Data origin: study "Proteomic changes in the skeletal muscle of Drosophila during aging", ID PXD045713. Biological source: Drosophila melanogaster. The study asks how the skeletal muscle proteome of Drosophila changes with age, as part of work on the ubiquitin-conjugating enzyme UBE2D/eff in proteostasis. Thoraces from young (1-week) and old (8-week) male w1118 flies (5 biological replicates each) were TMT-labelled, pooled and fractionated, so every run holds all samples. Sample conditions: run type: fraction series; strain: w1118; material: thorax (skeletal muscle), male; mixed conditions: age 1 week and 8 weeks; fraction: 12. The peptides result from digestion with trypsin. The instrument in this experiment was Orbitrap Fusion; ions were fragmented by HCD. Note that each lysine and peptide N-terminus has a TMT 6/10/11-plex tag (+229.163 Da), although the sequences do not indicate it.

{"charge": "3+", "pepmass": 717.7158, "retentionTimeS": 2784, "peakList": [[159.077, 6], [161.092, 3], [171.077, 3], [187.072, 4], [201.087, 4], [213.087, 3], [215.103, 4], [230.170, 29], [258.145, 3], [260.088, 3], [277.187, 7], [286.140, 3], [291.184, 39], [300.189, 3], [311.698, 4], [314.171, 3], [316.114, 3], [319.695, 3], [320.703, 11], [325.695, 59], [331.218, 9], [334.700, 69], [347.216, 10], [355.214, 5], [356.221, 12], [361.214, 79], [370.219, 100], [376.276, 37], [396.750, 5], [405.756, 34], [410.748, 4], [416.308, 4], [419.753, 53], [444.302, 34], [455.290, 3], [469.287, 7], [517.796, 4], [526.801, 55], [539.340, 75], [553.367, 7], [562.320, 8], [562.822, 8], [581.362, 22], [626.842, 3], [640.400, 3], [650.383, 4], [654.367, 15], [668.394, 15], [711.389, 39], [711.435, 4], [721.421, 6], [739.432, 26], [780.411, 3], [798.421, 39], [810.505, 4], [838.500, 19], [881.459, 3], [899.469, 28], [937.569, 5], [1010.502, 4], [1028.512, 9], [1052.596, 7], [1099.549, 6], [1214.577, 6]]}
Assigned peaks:
SA internal	159.077
DA internal	187.072
AE internal	201.087
VD internal	215.103
tag ion	230.170
SAV internal	258.145
SGD internal	260.088
VDA internal	286.140
b3++	291.184
VVD internal	314.171
DAE internal	316.114
b4-H2O++	325.695
b1	331.218
b4++	334.700
b5-H2O++	361.214
b5++	370.219
y1	376.276
b6-H2O++	410.748
a2	416.308
b6++	419.753
b2	444.302
b7++	469.287
b8-H2O++	517.796
b8++	526.801
y2	539.340
a3	553.367
b9++	562.320
b9++ M+1	562.822
b3	581.362
b10++	626.842
a4	640.400
b4-H2O	650.383
y3	654.367
b4	668.394
y4	711.389
a5	711.435
b5-H2O	721.421
b5	739.432
y5-H2O	780.411
y5	798.421
a6	810.505
b6	838.500
y6-H2O	881.459
y6	899.469
b7	937.569
y7-H2O	1010.502
y7	1028.512
b8	1052.596
y8	1099.549
y9	1214.577
Best match: TLHSAVVDAETSGDYK
Certainty: firm, 99%
Lower-ranked matches: none in contention
Molecular formula: C88[13C]8H153N21[15N]2O32
Bonds covered: 15 of 15
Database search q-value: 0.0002
From protein: Annexin B10 (AnxB10, P22465)
Protein's organism: Drosophila melanogaster